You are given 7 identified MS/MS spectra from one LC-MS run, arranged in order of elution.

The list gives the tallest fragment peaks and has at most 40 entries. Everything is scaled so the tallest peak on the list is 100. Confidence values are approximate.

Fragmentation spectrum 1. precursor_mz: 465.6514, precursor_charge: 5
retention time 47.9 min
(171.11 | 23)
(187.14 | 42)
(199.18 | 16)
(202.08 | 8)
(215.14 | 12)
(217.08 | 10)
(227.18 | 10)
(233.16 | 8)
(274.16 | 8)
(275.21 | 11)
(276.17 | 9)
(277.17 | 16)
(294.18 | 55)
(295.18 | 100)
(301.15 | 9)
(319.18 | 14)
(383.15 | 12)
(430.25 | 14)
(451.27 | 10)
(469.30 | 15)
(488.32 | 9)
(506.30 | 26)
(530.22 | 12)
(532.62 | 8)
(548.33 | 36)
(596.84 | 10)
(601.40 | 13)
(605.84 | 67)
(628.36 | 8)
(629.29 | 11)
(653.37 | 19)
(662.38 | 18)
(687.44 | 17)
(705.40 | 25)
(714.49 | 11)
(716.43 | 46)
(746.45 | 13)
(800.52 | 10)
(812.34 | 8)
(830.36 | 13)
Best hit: GLNMHFVSNIDGTHLAEVLKK selected as M+1 0.90
Theoretical neutral mass: 2322.2154 Da
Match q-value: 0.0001
Order not shown by the fragments: G1-L2, N3-N9, G12-T13, A16-L19
Ion assignments:
(171.11 | 23) [b_2]
(187.14 | 42) [?]
(199.18 | 16) [?]
(202.08 | 8) [?]
(215.14 | 12) [?]
(217.08 | 10) [?]
(227.18 | 10) [?]
(233.16 | 8) [?]
(274.16 | 8) [?]
(275.21 | 11) [y_2]
(276.17 | 9) [?]
(277.17 | 16) [?]
(294.18 | 55) [?]
(295.18 | 100) [?]
(301.15 | 9) [int(VSN)]
(319.18 | 14) [?]
(383.15 | 12) [int(NMH)]
(430.25 | 14) [?]
(451.27 | 10) [?]
(469.30 | 15) [y_8^2]
(488.32 | 9) [?]
(506.30 | 26) [?]
(530.22 | 12) [int(NMHF)]
(532.62 | 8) [?]
(548.33 | 36) [y_10^2]
(596.84 | 10) [y_11-H2O^2]
(601.40 | 13) [?]
(605.84 | 67) [y_11^2]
(628.36 | 8) [?]
(629.29 | 11) [?]
(653.37 | 19) [?]
(662.38 | 18) [y_12^2]
(687.44 | 17) [y_6]
(705.40 | 25) [?]
(714.49 | 11) [?]
(716.43 | 46) [?]
(746.45 | 13) [?]
(800.52 | 10) [y_7]
(812.34 | 8) [?]
(830.36 | 13) [?]

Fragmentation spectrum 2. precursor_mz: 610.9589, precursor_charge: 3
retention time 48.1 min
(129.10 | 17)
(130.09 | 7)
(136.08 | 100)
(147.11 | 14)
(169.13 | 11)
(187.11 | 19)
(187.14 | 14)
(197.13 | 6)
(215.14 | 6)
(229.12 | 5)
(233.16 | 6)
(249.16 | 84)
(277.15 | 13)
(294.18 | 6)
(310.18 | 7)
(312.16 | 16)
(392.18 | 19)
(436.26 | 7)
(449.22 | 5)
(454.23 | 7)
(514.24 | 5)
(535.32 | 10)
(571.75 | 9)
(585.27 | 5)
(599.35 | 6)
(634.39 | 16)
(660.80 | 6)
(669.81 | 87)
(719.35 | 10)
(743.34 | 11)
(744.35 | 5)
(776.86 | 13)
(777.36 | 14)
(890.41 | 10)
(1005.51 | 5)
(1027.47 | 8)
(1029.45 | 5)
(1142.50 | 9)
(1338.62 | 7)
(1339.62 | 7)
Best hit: YIDVPVDHFSAMGSYK selected as M+2 0.99
Theoretical neutral mass: 1827.8502 Da
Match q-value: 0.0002
Order not shown by the fragments: Y1-I2, P5-V6, S10-A11, G13-S14
Ion assignments:
(129.10 | 17) [y_1-H2O]
(130.09 | 7) [y_1-NH3]
(136.08 | 100) [Imm-Y]
(147.11 | 14) [y_1]
(169.13 | 11) [int(VP-CO)]
(187.11 | 19) [?]
(187.14 | 14) [?]
(197.13 | 6) [int(VP)]
(215.14 | 6) [?]
(229.12 | 5) [int(ID)]
(233.16 | 6) [?]
(249.16 | 84) [a_2]
(277.15 | 13) [b_2]
(294.18 | 6) [?]
(310.18 | 7) [y_2]
(312.16 | 16) [int(DVP)]
(392.18 | 19) [b_3]
(436.26 | 7) [?]
(449.22 | 5) [int(PVDH)]
(454.23 | 7) [y_4]
(514.24 | 5) [y_9^2]
(535.32 | 10) [?]
(571.75 | 9) [y_10^2]
(585.27 | 5) [y_5]
(599.35 | 6) [?]
(634.39 | 16) [?]
(660.80 | 6) [y_12-H2O^2]
(669.81 | 87) [y_12^2]
(719.35 | 10) [y_13^2]
(743.34 | 11) [y_7]
(744.35 | 5) [?]
(776.86 | 13) [y_14^2]
(777.36 | 14) [y_14^2 iso1]
(890.41 | 10) [y_8]
(1005.51 | 5) [?]
(1027.47 | 8) [y_9]
(1029.45 | 5) [?]
(1142.50 | 9) [y_10]
(1338.62 | 7) [y_12]
(1339.62 | 7) [y_12 iso1]

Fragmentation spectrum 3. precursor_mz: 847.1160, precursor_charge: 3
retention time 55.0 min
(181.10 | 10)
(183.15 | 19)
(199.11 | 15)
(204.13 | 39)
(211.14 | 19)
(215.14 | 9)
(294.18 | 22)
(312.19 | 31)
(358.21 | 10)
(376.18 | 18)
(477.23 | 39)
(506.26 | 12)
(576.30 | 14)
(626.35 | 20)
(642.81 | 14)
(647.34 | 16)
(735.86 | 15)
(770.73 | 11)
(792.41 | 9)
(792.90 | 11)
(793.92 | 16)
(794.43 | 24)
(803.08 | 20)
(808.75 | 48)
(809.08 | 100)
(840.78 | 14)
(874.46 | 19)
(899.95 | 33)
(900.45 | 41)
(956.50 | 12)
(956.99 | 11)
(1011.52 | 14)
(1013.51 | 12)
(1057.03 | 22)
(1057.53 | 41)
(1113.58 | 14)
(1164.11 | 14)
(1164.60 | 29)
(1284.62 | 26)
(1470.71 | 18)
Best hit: IPTLSNISQLSVGSEHNLAVTGDGK selected as M+2 0.99
Theoretical neutral mass: 2536.3133 Da
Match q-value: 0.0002
Order not shown by the fragments: S8-Q9, S11-V12, G13-E15, N17-L18, G22-D23, G24-K25
Ion assignments:
(181.10 | 10) [int(PT-H2O)]
(183.15 | 19) [a_2]
(199.11 | 15) [int(PT)]
(204.13 | 39) [y_2]
(211.14 | 19) [b_2]
(215.14 | 9) [int(TL)]
(294.18 | 22) [b_3-H2O]
(312.19 | 31) [b_3]
(358.21 | 10) [?]
(376.18 | 18) [y_4]
(477.23 | 39) [y_5]
(506.26 | 12) [y_10^2]
(576.30 | 14) [y_6]
(626.35 | 20) [b_6]
(642.81 | 14) [y_13^2]
(647.34 | 16) [y_7]
(735.86 | 15) [y_15^2]
(770.73 | 11) [?]
(792.41 | 9) [y_16^2]
(792.90 | 11) [?]
(793.92 | 16) [?]
(794.43 | 24) [?]
(803.08 | 20) [?]
(808.75 | 48) [y_24^3]
(809.08 | 100) [y_24^3 iso1]
(840.78 | 14) [prec-NH3^3]
(874.46 | 19) [y_9]
(899.95 | 33) [y_18^2]
(900.45 | 41) [y_18^2 iso1]
(956.50 | 12) [y_19^2]
(956.99 | 11) [?]
(1011.52 | 14) [y_10]
(1013.51 | 12) [y_20^2]
(1057.03 | 22) [y_21^2]
(1057.53 | 41) [y_21^2 iso1]
(1113.58 | 14) [y_22^2]
(1164.11 | 14) [y_23^2]
(1164.60 | 29) [y_23^2 iso1]
(1284.62 | 26) [y_13]
(1470.71 | 18) [y_15]

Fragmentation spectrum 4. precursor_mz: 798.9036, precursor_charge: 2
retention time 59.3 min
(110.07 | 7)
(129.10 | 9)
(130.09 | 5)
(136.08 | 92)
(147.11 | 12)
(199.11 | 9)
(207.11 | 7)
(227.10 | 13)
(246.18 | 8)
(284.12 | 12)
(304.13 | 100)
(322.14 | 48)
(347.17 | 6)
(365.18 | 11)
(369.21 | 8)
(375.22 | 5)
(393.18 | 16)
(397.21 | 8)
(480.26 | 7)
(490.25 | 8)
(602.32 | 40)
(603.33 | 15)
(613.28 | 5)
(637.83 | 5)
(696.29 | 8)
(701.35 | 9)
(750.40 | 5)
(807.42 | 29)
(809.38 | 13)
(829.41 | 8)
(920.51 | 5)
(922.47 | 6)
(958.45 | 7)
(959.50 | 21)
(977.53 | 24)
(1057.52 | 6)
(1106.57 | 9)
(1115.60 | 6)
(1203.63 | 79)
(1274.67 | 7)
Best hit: GTYAPEGIGFLDEVK selected as M+1 0.99
Theoretical neutral mass: 1594.7879 Da
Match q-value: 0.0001
Order not shown by the fragments: G1-Y3, P5-E6
Ion assignments:
(110.07 | 7) [?]
(129.10 | 9) [y_1-H2O]
(130.09 | 5) [y_1-NH3]
(136.08 | 92) [Imm-Y]
(147.11 | 12) [y_1]
(199.11 | 9) [int(PE-CO)]
(207.11 | 7) [?]
(227.10 | 13) [int(PE)]
(246.18 | 8) [y_2]
(284.12 | 12) [int(PEG)]
(304.13 | 100) [b_3-H2O]
(322.14 | 48) [b_3]
(347.17 | 6) [?]
(365.18 | 11) [a_4]
(369.21 | 8) [?]
(375.22 | 5) [y_3]
(393.18 | 16) [b_4]
(397.21 | 8) [int(PEGI)]
(480.26 | 7) [y_9-H2O^2]
(490.25 | 8) [y_4]
(602.32 | 40) [y_11^2]
(603.33 | 15) [y_5]
(613.28 | 5) [?]
(637.83 | 5) [y_12^2]
(696.29 | 8) [?]
(701.35 | 9) [?]
(750.40 | 5) [y_6]
(807.42 | 29) [y_7]
(809.38 | 13) [?]
(829.41 | 8) [?]
(920.51 | 5) [y_8]
(922.47 | 6) [?]
(958.45 | 7) [?]
(959.50 | 21) [?]
(977.53 | 24) [y_9]
(1057.52 | 6) [?]
(1106.57 | 9) [?]
(1115.60 | 6) [?]
(1203.63 | 79) [y_11]
(1274.67 | 7) [y_12]

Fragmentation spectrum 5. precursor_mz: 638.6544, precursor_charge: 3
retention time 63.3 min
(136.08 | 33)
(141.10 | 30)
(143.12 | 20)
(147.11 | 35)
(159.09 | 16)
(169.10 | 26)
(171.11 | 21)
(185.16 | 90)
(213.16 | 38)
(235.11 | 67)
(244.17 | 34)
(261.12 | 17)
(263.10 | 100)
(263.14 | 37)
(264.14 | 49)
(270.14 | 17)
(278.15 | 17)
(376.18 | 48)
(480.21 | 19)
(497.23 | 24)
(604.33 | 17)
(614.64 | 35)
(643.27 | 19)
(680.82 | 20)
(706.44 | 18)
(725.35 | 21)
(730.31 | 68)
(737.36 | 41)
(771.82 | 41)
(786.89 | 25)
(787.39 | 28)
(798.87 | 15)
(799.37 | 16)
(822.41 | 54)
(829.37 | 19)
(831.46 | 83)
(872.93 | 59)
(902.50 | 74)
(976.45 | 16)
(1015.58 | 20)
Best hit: LVPNEGVVEFVSYSDMK selected as M+1 0.98
Theoretical neutral mass: 1911.9288 Da
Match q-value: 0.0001
Order not shown by the fragments: L1-V2, P3-E5, G6-E9, S14-D15
Ion assignments:
(136.08 | 33) [Imm-Y]
(141.10 | 30) [?]
(143.12 | 20) [?]
(147.11 | 35) [y_1]
(159.09 | 16) [?]
(169.10 | 26) [?]
(171.11 | 21) [?]
(185.16 | 90) [a_2]
(213.16 | 38) [b_2]
(235.11 | 67) [?]
(244.17 | 34) [?]
(261.12 | 17) [y_2-NH3]
(263.10 | 100) [?]
(263.14 | 37) [?]
(264.14 | 49) [?]
(270.14 | 17) [?]
(278.15 | 17) [y_2]
(376.18 | 48) [int(VEF)]
(480.21 | 19) [y_4]
(497.23 | 24) [int(PNEGV)]
(604.33 | 17) [?]
(614.64 | 35) [?]
(643.27 | 19) [y_5]
(680.82 | 20) [y_12^2]
(706.44 | 18) [?]
(725.35 | 21) [?]
(730.31 | 68) [y_6]
(737.36 | 41) [?]
(771.82 | 41) [?]
(786.89 | 25) [?]
(787.39 | 28) [?]
(798.87 | 15) [?]
(799.37 | 16) [?]
(822.41 | 54) [?]
(829.37 | 19) [y_7]
(831.46 | 83) [?]
(872.93 | 59) [?]
(902.50 | 74) [?]
(976.45 | 16) [y_8]
(1015.58 | 20) [?]

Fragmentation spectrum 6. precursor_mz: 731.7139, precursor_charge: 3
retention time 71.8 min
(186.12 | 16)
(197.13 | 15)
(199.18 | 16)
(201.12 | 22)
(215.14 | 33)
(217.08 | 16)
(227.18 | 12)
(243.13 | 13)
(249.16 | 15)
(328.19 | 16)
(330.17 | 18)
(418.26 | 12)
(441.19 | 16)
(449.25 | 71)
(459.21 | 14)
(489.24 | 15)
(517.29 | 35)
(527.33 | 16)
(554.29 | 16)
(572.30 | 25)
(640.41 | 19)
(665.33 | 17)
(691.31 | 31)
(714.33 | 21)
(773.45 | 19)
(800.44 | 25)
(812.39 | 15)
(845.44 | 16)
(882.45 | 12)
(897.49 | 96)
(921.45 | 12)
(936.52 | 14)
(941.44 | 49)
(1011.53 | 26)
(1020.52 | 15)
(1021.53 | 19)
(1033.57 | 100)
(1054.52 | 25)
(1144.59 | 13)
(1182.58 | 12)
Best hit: EISEIIASGMQPYQNLSALK selected as M+1 0.90
Theoretical neutral mass: 2191.1195 Da
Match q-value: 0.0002
Order not shown by the fragments: E1-I2, I6-Q11, Q14-L16, S17-K20
Ion assignments:
(186.12 | 16) [?]
(197.13 | 15) [?]
(199.18 | 16) [?]
(201.12 | 22) [y_4-NH3^2]
(215.14 | 33) [a_2]
(217.08 | 16) [?]
(227.18 | 12) [?]
(243.13 | 13) [b_2]
(249.16 | 15) [?]
(328.19 | 16) [?]
(330.17 | 18) [b_3]
(418.26 | 12) [y_4]
(441.19 | 16) [b_4-H2O]
(449.25 | 71) [?]
(459.21 | 14) [b_4]
(489.24 | 15) [?]
(517.29 | 35) [y_9^2]
(527.33 | 16) [?]
(554.29 | 16) [b_5-H2O]
(572.30 | 25) [b_5]
(640.41 | 19) [?]
(665.33 | 17) [?]
(691.31 | 31) [?]
(714.33 | 21) [?]
(773.45 | 19) [y_7]
(800.44 | 25) [?]
(812.39 | 15) [?]
(845.44 | 16) [?]
(882.45 | 12) [b_9-H2O]
(897.49 | 96) [?]
(921.45 | 12) [?]
(936.52 | 14) [y_8]
(941.44 | 49) [?]
(1011.53 | 26) [?]
(1020.52 | 15) [?]
(1021.53 | 19) [?]
(1033.57 | 100) [y_9]
(1054.52 | 25) [?]
(1144.59 | 13) [y_10-NH3]
(1182.58 | 12) [?]

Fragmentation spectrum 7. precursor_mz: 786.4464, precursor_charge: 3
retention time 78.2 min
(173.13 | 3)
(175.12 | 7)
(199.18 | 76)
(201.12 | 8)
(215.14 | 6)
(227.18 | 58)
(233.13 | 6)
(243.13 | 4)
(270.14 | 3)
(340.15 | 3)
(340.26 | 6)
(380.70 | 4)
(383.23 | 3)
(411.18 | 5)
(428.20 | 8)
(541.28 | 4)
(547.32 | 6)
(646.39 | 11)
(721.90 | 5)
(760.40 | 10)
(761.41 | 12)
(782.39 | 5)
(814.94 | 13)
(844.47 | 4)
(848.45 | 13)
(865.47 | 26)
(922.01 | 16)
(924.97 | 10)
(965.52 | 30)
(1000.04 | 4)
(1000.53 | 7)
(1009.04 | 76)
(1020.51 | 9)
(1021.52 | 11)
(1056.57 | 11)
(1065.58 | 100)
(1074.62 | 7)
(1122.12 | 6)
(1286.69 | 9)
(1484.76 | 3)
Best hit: LIISSLTWRPDLISDVTTGLR selected as M+1 0.99
Theoretical neutral mass: 2355.3162 Da
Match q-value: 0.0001
Order not shown by the fragments: P10-D11, S14-D15, T17-L20
Ion assignments:
(173.13 | 3) [int(IS-CO)]
(175.12 | 7) [y_1]
(199.18 | 76) [a_2]
(201.12 | 8) [int(IS)]
(215.14 | 6) [int(LT)]
(227.18 | 58) [b_2]
(233.13 | 6) [?]
(243.13 | 4) [?]
(270.14 | 3) [?]
(340.15 | 3) [?]
(340.26 | 6) [b_3]
(380.70 | 4) [?]
(383.23 | 3) [?]
(411.18 | 5) [?]
(428.20 | 8) [?]
(541.28 | 4) [?]
(547.32 | 6) [y_5]
(646.39 | 11) [y_6]
(721.90 | 5) [y_13^2]
(760.40 | 10) [?]
(761.41 | 12) [?]
(782.39 | 5) [?]
(814.94 | 13) [y_14^2]
(844.47 | 4) [?]
(848.45 | 13) [y_8]
(865.47 | 26) [y_15^2]
(922.01 | 16) [y_16^2]
(924.97 | 10) [?]
(965.52 | 30) [y_17^2]
(1000.04 | 4) [y_18-H2O^2]
(1000.53 | 7) [y_18-NH3^2]
(1009.04 | 76) [y_18^2]
(1020.51 | 9) [?]
(1021.52 | 11) [?]
(1056.57 | 11) [y_19-H2O^2]
(1065.58 | 100) [y_19^2]
(1074.62 | 7) [y_10]
(1122.12 | 6) [y_20^2]
(1286.69 | 9) [y_12]
(1484.76 | 3) [?]

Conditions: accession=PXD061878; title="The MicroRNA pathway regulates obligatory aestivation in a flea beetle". Sample from Psylliodes chrysocephalus. Whole bodies of four females pooled, urea/thiourea extraction, chloroform/methanol precipitation, trypsin digestion in RapiGest, C18 StageTip cleanup; nano-LC reversed phase on Q Exactive HF, data-dependent top-10 HCD, label-free quantification in MaxQuant. Experimental condition: material: whole body, adult females (pool of 4). The digesting enzyme was trypsin. Precursor fragmentation: HCD.